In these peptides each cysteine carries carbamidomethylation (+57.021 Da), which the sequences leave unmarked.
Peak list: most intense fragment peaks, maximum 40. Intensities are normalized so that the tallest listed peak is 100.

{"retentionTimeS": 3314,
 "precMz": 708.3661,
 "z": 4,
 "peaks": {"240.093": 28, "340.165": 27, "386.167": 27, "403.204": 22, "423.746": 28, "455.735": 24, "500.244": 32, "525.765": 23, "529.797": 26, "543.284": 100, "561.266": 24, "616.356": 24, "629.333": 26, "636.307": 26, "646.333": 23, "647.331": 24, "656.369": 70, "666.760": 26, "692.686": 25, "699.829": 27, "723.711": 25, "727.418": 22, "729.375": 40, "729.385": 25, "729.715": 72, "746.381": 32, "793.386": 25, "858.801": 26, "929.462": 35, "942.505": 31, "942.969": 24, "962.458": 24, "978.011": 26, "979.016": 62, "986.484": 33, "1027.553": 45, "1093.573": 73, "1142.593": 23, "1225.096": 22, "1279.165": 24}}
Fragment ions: 543.284 (y5); 656.369 (y6); 727.418 (y7); 929.462 (y9); 986.484 (y10); 942.505 (y18++); 978.011 (y19++); 1027.553 (y20++); 386.167 (b4); 646.333 (b12++); 942.969 (b18-NH3++)
Shortlist:
1) GAEQFIMVATSRPETLLGDSAIATHSK | 0.90
Modifications: none | Monoisotopic mass: 2829.4331 Da | Precursor mass error: +0.8 ppm | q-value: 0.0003 | Protein: Valine--tRNA ligase (NEF87_001829, A0ABY6HSJ9) | Location: 235-261 | Taxon: Candidatus Lokiarchaeum | Observed mass: 2829.435 Da | Stretches of unproven order: G1-Q4, F5-M7, T10-R12, P13-L17, D19-S20, A23-K27

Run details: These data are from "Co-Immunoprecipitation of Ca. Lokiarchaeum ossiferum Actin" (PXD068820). The sample was taken from Candidatus Lokiarchaeum ossiferum. Conditions of this sample: material: formaldehyde-crosslinked cell lysate; treatment: anti-Lokiactin antibody pull-down; extract: immunoprecipitation, on-bead digest. The peptides come from proteins digested with trypsin. Instrument used: timsTOF HT.